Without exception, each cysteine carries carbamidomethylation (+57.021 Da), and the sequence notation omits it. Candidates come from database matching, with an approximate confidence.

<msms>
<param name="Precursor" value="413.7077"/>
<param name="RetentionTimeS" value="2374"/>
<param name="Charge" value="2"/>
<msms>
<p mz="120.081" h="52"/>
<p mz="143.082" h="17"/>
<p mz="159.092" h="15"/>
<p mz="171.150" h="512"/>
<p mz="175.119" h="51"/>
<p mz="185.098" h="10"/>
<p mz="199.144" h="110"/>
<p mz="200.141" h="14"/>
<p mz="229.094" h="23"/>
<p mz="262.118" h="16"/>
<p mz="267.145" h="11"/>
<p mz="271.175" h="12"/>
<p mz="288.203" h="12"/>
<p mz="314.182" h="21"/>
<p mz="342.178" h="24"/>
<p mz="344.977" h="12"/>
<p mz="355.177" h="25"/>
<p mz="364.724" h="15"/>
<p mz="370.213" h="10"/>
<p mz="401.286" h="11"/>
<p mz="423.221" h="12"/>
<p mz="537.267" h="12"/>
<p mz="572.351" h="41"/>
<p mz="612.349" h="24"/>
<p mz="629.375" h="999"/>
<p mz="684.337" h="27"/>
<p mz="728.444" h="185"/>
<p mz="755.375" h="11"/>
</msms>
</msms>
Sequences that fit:
#1 AAFNFEK: very likely, 90%
PTMs: none
Theoretical neutral mass: 825.4021 Da
Bond coverage: 4 of 6
Species: Aspergillus oryzae
Measured neutral mass: 825.401 Da
Residues whose order the peaks leave open: F5-K7
Annotation:
- 120.081: immonium F
- 143.082: b2
- 423.221: y3
- 537.267: y4
- 684.337: y5
- 755.375: y6
Likely also present: VVGGNLLR/2 at m/z 414.26, with y1 175.119, b2 199.144, y2 288.203, y3 401.286, y5 572.351, y6 629.375, y7 728.444

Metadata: The study's record names Lathyrus oleraceus and Aspergillus oryzae RIB40. Conditions of this sample: material: aqueous extract of colonized pea; time: 7 days; medium: whole yellow pea (solid-state fermentation). The proteins were cleaved with trypsin. The peptides were measured on Orbitrap Exploris 480.